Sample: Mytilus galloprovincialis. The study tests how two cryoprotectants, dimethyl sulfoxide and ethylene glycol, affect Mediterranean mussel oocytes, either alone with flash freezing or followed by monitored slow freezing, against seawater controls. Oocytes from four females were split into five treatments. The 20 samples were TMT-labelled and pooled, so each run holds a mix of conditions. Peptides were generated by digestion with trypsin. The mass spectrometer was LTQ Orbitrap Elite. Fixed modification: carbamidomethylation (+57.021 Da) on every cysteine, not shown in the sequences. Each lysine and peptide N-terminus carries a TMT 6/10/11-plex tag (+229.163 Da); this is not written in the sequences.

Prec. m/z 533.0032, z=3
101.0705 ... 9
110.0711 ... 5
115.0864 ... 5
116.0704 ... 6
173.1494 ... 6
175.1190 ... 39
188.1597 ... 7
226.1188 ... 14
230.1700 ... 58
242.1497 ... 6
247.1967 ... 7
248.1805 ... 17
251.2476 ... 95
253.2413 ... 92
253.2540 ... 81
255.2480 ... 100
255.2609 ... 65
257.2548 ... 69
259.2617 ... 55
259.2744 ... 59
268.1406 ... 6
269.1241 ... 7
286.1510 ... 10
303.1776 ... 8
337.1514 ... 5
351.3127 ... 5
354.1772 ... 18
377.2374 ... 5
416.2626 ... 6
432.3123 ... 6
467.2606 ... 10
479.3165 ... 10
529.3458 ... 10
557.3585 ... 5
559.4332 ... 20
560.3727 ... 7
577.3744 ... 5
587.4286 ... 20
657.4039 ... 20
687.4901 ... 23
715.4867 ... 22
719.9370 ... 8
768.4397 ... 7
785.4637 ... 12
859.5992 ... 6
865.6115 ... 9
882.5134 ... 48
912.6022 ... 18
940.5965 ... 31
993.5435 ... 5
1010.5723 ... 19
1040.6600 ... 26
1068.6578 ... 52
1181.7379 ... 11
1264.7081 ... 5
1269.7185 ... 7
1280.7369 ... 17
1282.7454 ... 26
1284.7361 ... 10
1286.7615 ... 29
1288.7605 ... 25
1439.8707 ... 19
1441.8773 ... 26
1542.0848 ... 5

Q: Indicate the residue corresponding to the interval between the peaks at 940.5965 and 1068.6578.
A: The residue mass of glutamine (Q) is 128.0586, which matches the gap of 128.0613.

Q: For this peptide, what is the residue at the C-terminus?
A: Arginine, symbol R.

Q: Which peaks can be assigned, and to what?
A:
101.0705	imm(Q)
175.1190	y1
230.1700	whole tag
286.1510	y2-NH3
303.1776	y2
354.1772	internal QPQ
416.2626	y3
467.2606	internal PQQL
529.3458	y4
559.4332	a1
587.4286	b1
657.4039	y5
687.4901	a2
715.4867	b2
768.4397	y6-NH3
785.4637	y6
882.5134	y7
912.6022	a4
940.5965	b4
993.5435	y8-NH3
1010.5723	y8
1040.6600	a5
1068.6578	b5
1181.7379	b6

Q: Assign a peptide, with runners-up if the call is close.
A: KQPQQLIQR
Estimated probability: 90%

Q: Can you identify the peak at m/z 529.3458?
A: The identity of the m/z 529.3458 peak is y4: the last 4 residues (LIQR), charge 1+.

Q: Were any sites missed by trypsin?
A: 1 (after K1).

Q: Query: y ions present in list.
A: y1, y2, y3, y4, y5, y6, y7 and y8.